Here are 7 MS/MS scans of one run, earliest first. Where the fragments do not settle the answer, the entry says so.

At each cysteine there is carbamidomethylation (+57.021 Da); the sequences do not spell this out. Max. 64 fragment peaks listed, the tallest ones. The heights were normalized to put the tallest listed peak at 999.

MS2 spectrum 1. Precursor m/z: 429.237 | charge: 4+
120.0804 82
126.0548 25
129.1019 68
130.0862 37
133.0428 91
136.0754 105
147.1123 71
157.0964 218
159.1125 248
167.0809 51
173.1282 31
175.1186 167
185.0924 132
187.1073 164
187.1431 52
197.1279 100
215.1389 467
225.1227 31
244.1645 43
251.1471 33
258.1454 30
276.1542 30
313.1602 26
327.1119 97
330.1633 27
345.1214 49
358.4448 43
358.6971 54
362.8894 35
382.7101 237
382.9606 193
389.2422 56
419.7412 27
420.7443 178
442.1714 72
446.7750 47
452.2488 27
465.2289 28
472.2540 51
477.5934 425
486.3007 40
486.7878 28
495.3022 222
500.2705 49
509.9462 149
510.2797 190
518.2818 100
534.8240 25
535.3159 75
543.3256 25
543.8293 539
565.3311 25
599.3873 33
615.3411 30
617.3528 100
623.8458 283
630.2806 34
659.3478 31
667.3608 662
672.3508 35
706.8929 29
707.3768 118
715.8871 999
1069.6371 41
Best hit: VSPPSCPPHRLPTLR
Probability correct: 0.99
Peak identities: 175.1186 (y1) | 486.3007 (y4) | 599.3873 (y5) | 446.7750 (y7++) | 495.3022 (y8++) | 543.8293 (y9++) | 362.8894 (y9+++) | 623.8458 (y10++) | 667.3608 (y11++) | 715.8871 (y12++) | 477.5934 (y12+++) | 358.4448 (y12++++) | 509.9462 (y13+++) | 382.7101 (y13++++) | 187.1073 (b2) | 486.7878 (y8-NH3++) | 534.8240 (y9-H2O++) | 535.3159 (y9-NH3++) | 707.3768 (y12-NH3++) | 159.1125 (a2) | 157.0964 (internal SP-CO) | 167.0809 (internal SP-H2O) | 185.0924 (internal SP) | 187.1431 (internal TL-CO) | 197.1279 (internal TL-H2O) | 215.1389 (internal TL) | 327.1119 (internal PSC-H2O) | 345.1214 (internal PSC) | 442.1714 (internal PPSC) | 133.0428 (immonium C(cam)) | 358.6971 (y12++++ isotope) | 382.9606 (y13++++ isotope) | 510.2797 (y13+++ isotope)

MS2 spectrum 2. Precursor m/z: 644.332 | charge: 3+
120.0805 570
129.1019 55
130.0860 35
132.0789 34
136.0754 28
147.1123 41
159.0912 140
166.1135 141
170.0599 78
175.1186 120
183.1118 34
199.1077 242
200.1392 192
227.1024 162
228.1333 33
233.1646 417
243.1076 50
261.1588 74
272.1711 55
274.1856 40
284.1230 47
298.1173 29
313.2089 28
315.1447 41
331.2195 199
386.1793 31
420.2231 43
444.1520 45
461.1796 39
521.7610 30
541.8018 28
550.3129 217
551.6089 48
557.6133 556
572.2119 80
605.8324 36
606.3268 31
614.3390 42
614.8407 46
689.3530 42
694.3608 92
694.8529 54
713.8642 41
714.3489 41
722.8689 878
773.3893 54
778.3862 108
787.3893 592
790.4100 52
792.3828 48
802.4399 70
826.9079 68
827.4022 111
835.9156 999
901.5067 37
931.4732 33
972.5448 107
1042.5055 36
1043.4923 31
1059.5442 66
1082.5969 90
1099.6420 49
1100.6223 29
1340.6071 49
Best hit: FLPEGCQPLVSSAVDRR
Probability correct: 0.99
Peak identities: 175.1186 (y1) | 331.2195 (y2) | 166.1135 (y2++) | 790.4100 (y7) | 550.3129 (y10++) | 614.3390 (y11++) | 694.3608 (y12++) | 722.8689 (y13++) | 787.3893 (y14++) | 835.9156 (y15++) | 557.6133 (y15+++) | 261.1588 (b2) | 1042.5055 (b9) | 313.2089 (y2-H2O) | 773.3893 (y7-NH3) | 1082.5969 (y10-NH3) | 541.8018 (y10-NH3++) | 605.8324 (y11-NH3++) | 713.8642 (y13-H2O++) | 714.3489 (y13-NH3++) | 778.3862 (y14-H2O++) | 826.9079 (y15-H2O++) | 827.4022 (y15-NH3++) | 233.1646 (a2) | 199.1077 (internal PE-CO) | 227.1024 (internal PE) | 284.1230 (internal PEG) | 444.1520 (internal PEGC) | 572.2119 (internal PEGCQ) | 120.0805 (immonium F) | 614.8407 (y11++ isotope)

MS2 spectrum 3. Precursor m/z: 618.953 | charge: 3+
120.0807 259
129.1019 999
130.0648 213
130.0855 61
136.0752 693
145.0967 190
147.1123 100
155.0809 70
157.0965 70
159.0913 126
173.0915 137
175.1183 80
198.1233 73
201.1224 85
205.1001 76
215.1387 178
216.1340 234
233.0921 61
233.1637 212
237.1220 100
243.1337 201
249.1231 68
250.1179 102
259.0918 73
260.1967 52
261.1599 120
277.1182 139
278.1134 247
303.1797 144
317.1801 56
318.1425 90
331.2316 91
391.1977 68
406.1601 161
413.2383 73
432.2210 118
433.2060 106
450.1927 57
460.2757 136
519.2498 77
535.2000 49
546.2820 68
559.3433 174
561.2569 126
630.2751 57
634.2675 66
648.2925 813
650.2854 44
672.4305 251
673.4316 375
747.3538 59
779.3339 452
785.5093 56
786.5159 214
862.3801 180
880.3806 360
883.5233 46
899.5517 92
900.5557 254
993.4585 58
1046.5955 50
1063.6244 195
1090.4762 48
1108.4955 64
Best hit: IEFEEVDITMSEEQR
Probability correct: 0.99
Peak identities: 175.1183 (y1) | 303.1797 (y2) | 432.2210 (y3) | 561.2569 (y4) | 779.3339 (y6) | 880.3806 (y7) | 993.4585 (y8) | 1108.4955 (y9) | 243.1337 (b2) | 519.2498 (b4) | 648.2925 (b5) | 747.3538 (b6) | 862.3801 (b7) | 1090.4762 (y9-H2O) | 630.2751 (b5-H2O) | 215.1387 (a2) | 406.1601 (internal EFE) | 535.2000 (internal EFEE) | 120.0807 (immonium F)

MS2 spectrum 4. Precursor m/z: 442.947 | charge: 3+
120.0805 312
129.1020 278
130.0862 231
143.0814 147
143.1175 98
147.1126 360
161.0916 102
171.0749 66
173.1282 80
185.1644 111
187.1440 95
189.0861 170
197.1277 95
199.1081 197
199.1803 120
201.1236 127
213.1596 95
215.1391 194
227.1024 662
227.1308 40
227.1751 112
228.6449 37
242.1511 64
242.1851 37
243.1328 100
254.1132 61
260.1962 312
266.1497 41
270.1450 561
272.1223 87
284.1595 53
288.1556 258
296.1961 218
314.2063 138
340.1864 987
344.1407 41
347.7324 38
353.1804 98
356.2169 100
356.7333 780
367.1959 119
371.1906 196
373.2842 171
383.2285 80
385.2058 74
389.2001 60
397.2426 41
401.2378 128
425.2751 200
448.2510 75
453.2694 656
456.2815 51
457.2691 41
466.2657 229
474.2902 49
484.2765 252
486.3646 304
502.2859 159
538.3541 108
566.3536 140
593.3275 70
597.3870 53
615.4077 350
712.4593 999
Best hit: STVLTIPEIIIK
Probability correct: 0.99
Peak identities: 147.1126 (y1) | 260.1962 (y2) | 373.2842 (y3) | 187.1440 (y3++) | 486.3646 (y4) | 615.4077 (y5) | 712.4593 (y6) | 356.7333 (y6++) | 189.0861 (b2) | 288.1556 (b3) | 401.2378 (b4) | 502.2859 (b5) | 129.1020 (y1-H2O) | 130.0862 (y1-NH3) | 242.1851 (y2-H2O) | 347.7324 (y6-H2O++) | 171.0749 (b2-H2O) | 270.1450 (b3-H2O) | 383.2285 (b4-H2O) | 484.2765 (b5-H2O) | 161.0916 (a2) | 474.2902 (a5) | 173.1282 (internal TV-CO) | 185.1644 (internal VL-CO) | 197.1277 (internal LT-H2O) | 199.1081 (internal PE-CO) | 199.1803 (internal II-CO) | 201.1236 (internal TV) | 213.1596 (internal VL) | 215.1391 (internal LT) | 227.1024 (internal PE) | 227.1751 (internal II) | 243.1328 (internal EI) | 296.1961 (internal TVL-H2O) | 314.2063 (internal TVL) | 340.1864 (internal IPE) | 356.2169 (internal EII) | 425.2751 (internal LTIP) | 453.2694 (internal IPEI) | 566.3536 (internal PEIII)

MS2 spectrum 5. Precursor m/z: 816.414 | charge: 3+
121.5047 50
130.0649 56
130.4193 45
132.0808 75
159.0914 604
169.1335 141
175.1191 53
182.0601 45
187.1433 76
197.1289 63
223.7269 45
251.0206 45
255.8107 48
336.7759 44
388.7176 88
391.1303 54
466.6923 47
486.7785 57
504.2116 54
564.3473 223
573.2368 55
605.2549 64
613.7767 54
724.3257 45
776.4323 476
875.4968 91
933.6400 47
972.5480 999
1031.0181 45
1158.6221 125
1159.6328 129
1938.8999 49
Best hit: TIDQM[Oxidation]LNSELQWPVPDIYLR
Probability correct: 0.90
Peak identities: 175.1191 (y1) | 564.3473 (y4) | 776.4323 (y6) | 388.7176 (y6++) | 875.4968 (y7) | 972.5480 (y8) | 486.7785 (y8++) | 1158.6221 (y9) | 605.2549 (b5) | 197.1289 (b2-H2O) | 187.1433 (a2) | 391.1303 (internal DQM[Oxidation]) | 504.2116 (internal IDQM[Oxidation]) | 159.0914 (immonium W) | 1159.6328 (y9 isotope)

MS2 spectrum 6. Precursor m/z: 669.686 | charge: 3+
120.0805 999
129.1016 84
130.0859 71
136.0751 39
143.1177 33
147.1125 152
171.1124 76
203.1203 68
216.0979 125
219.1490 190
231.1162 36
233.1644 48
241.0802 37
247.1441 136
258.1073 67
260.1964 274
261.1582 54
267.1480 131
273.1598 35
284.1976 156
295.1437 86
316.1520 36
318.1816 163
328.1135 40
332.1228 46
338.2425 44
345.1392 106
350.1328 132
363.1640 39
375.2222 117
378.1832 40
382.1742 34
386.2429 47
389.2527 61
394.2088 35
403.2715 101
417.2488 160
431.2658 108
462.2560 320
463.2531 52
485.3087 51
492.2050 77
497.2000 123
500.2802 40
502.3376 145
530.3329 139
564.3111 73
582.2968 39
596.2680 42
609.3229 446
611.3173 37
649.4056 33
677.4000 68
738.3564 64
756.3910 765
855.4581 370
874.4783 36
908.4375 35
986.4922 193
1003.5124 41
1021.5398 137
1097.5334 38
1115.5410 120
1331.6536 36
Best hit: LGLFVFSQEMVFFSDLK
Probability correct: 0.90
Peak identities: 147.1125 (y1) | 260.1964 (y2) | 375.2222 (y3) | 462.2560 (y4) | 609.3229 (y5) | 756.3910 (y6) | 855.4581 (y7) | 986.4922 (y8) | 1115.5410 (y9) | 171.1124 (b2) | 284.1976 (b3) | 431.2658 (b4) | 530.3329 (b5) | 677.4000 (b6) | 1021.5398 (b9) | 129.1016 (y1-H2O) | 130.0859 (y1-NH3) | 1097.5334 (y9-H2O) | 874.4783 (b8-H2O) | 143.1177 (a2) | 403.2715 (a4) | 502.3376 (a5) | 649.4056 (a6) | 203.1203 (internal MV-CO) | 216.0979 (internal SQ) | 219.1490 (internal FV-CO) | 231.1162 (internal MV) | 233.1644 (internal LF-CO) | 247.1441 (internal FV) | 258.1073 (internal QE) | 261.1582 (internal LF) | 267.1480 (internal FF-CO) | 295.1437 (internal FF) | 316.1520 (internal SDL) | 318.1816 (internal GLF) | 332.1228 (internal FSD-H2O) | 345.1392 (internal SQE) | 350.1328 (internal FSD) | 363.1640 (internal FSQ) | 378.1832 (internal MVF) | 382.1742 (internal FFS) | 394.2088 (internal FVF) | 417.2488 (internal GLFV) | 492.2050 (internal FSQE) | 497.2000 (internal FFSD) | 120.0805 (immonium F)

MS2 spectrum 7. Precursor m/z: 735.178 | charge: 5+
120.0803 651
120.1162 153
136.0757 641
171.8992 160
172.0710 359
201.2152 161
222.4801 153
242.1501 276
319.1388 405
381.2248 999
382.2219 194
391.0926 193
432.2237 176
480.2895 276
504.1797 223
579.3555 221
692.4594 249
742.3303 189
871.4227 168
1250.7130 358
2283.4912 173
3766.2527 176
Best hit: GNFLAANDQELDCDILQLEYVGGISMLIVVPHK
Probability correct: 0.60
Peak identities: 381.2248 (y3) | 480.2895 (y4) | 579.3555 (y5) | 1250.7130 (y12) | 172.0710 (b2) | 319.1388 (b3) | 432.2237 (b4) | 242.1501 (internal LQ) | 391.0926 (internal DCD) | 120.0803 (immonium F) | 136.0757 (immonium Y)

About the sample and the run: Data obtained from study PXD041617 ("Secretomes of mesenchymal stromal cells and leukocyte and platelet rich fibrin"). Organism(s): Homo sapiens. Conditions of this sample: material: L-PRF conditioned medium; extract: conditioned medium, 3 kDa ultrafiltration. Proteins were cut into peptides with trypsin. Instrument = LTQ Orbitrap Elite; fragmentation = HCD.